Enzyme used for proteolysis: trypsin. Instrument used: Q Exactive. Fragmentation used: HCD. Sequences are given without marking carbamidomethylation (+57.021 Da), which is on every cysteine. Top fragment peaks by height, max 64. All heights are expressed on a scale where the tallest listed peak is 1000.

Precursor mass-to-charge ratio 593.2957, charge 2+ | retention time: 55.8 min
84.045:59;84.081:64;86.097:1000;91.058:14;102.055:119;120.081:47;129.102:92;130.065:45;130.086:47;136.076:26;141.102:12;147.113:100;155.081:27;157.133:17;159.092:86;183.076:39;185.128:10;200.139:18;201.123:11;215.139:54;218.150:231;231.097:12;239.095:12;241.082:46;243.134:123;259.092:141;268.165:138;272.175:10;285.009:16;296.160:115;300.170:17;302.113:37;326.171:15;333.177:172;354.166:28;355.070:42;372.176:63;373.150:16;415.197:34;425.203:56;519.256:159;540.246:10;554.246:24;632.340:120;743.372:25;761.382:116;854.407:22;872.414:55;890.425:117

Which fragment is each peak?
ion	m/z
y1+ +K	147.113
y2+ +A	218.150
y3+ +D	333.177
y4+ +W	519.256
y5+ +L	632.340
y6+ +E	761.382
y7+ +E	890.425
b2+ +[-17.0265]-QA	183.076
b3+ +I	296.160
b4+ +E	425.203
b5+ +E	554.246
y1-H2O+	129.102
y1-NH3+	130.086
y2-H2O+	200.139
y2-NH3+	201.123
y6-H2O+	743.372
y7-H2O+	872.414
a1+	84.045
a2+	155.081
a3+	268.165
internal AI-CO	157.133
internal AI	185.128
internal IE-CO	215.139
internal EE-CO	231.097
internal EE-H2O	241.082
internal IE	243.134
internal EE	259.092
internal LW-CO	272.175
internal LW	300.170
internal WD	302.113
internal IEE-H2O	354.166
internal IEE	372.176
internal WDA	373.150
internal LWD	415.197
immonium K-NH3	84.081
immonium L/I	86.097
immonium E	102.055
immonium W	159.092

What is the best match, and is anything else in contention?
{"[-17.0265]-QAIEELWDAK": "very strong"}

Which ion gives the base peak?
The signal at m/z 86.097 is annotated immonium L/I: the immonium ion of leucine or isoleucine.

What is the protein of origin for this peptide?
Phenylacetate--CoA ligase (Cthe_2792, A3DJ62, Acetivibrio thermocellus), residues 231 to 240.

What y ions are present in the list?
y1, y2, y3, y4, y5, y6 and y7.

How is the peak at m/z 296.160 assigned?
The ion b3+ gives the peak at m/z 296.160; it corresponds to the first 3 residues (QAI), charge 1+.